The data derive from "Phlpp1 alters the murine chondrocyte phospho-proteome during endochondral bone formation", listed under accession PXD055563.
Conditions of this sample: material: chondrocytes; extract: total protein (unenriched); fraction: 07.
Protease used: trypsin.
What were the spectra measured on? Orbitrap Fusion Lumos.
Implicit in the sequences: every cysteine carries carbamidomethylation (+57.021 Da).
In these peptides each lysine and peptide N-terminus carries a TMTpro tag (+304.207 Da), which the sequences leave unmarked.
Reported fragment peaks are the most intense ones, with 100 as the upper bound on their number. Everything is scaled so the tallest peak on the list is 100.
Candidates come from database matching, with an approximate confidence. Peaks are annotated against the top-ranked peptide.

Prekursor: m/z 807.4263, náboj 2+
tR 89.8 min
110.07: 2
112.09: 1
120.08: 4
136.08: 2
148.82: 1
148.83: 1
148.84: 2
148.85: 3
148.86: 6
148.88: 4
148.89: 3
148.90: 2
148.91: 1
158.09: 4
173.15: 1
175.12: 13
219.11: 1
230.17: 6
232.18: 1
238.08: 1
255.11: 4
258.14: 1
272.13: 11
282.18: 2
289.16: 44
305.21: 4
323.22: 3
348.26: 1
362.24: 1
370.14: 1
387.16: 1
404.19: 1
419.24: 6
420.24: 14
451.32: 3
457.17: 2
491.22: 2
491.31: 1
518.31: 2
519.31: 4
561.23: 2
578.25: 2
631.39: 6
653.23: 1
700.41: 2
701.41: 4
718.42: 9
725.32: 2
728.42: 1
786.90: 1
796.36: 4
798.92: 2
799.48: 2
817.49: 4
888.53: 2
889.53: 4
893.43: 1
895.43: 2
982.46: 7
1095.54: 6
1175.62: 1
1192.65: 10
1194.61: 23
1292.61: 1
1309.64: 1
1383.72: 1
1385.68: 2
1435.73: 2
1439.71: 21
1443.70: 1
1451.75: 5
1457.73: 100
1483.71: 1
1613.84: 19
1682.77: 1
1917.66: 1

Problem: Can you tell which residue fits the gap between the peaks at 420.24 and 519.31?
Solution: The spacing comes out at 99.07. That corresponds to valine (V), residue mass 99.07.

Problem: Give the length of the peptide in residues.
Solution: A total of 12 residues.

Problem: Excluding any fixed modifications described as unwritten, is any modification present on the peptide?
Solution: The answer is no.

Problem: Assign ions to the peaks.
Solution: {"175.12": "y1", "289.16": "y2", "404.19": "y3", "491.22": "y4", "578.25": "y5", "725.32": "y6", "796.36": "y7", "895.43": "y8", "982.46": "y9", "1095.54": "y10", "1194.61": "y11", "420.24": "b1", "519.31": "b2", "889.53": "b6", "158.09": "y1-NH3", "272.13": "y2-NH3", "387.16": "y3-NH3", "561.23": "y5-NH3", "701.41": "b4-H2O", "1192.65": "b9-H2O", "491.31": "a2", "1613.84": "p", "219.11": "internal AF", "258.14": "internal SVA", "112.09": "imm R-NH3", "120.08": "imm F", "305.21": "intact tag"}

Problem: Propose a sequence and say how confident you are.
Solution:
  DVLSVAFSSDNR, 0.99

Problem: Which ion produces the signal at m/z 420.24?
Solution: The ion observed at m/z 420.24 is b1. It represents the first residue (D), charge 1+.

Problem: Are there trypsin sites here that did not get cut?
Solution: Zero missed sites.

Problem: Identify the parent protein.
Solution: Small ribosomal subunit protein RACK1 (Rack1, P68040), residues 107 to 118.